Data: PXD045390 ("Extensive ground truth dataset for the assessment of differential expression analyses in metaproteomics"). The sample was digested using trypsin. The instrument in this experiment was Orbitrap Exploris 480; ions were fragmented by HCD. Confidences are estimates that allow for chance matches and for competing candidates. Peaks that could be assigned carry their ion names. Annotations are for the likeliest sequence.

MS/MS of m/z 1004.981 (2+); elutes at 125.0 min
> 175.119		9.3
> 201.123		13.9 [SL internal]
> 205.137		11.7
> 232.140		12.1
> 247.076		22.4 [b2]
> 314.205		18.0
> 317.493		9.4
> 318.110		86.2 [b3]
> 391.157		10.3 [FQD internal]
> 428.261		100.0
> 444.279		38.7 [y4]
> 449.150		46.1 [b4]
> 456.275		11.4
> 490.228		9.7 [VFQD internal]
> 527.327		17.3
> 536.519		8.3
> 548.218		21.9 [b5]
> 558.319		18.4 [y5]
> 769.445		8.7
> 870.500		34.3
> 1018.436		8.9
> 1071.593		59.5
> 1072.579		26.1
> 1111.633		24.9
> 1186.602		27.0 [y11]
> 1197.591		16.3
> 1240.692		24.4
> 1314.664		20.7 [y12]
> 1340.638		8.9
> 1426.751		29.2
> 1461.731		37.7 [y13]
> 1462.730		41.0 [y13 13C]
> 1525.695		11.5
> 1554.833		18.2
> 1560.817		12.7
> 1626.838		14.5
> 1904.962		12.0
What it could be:
- DMAMVFQDPMTALNPSLK [0.99]
Molecular formula: C87H141N21O27S3 | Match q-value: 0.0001 | Observed mass: 2007.947 Da | Residues whose order the peaks leave open: D1-M2, D8-L13, P15-K18